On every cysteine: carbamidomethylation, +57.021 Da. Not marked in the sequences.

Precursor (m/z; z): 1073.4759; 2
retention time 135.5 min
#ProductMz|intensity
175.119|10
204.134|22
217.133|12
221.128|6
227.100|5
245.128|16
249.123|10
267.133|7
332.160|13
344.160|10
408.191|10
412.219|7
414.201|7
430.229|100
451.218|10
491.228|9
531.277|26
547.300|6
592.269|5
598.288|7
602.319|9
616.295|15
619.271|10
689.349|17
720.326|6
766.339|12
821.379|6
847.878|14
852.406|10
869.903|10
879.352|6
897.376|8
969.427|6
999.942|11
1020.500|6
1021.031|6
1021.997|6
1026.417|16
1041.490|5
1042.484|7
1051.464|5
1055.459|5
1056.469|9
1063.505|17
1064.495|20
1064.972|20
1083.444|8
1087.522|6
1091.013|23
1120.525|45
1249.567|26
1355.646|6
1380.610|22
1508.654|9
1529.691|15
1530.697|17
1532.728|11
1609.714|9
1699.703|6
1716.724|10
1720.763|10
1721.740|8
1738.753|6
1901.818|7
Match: FPYTT(+27.99)QMEGPNYSATPEGK, 50%; alternatively FPYT(+27.99)TQMEGPNYSATPEGK, 40%
Too few site-determining ions to place the modification firmly.
Neutral mass: 2144.937 Da
Explained peaks (top candidate): {"y2": 204.134, "a2": 217.133, "internal-PE": 227.100, "b2": 245.128, "b3": 408.191, "y4-H2O": 412.219, "y4": 430.229, "b4-H2O": 491.228, "y5": 531.277, "y6": 602.319, "internal-PYTT(+27.99)Q": 619.271, "y7": 689.349, "b6": 766.339, "y8": 852.406, "b7": 897.376, "y18 2+": 999.942, "b8": 1026.417, "y10": 1063.505, "b9": 1083.444, "y11": 1120.525, "y12": 1249.567, "y13": 1380.610, "y14": 1508.654, "b15-NH3": 1699.703, "b15": 1716.724, "y16-NH3": 1721.740, "y16": 1738.753, "y17": 1901.818}

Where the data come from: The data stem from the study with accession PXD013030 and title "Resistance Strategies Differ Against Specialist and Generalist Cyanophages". Conditions of this sample: organism: Synechococcus; treatment: cyanophage infection. Digested with trypsin. Instrument used: Q Exactive. Fragmentation used: HCD.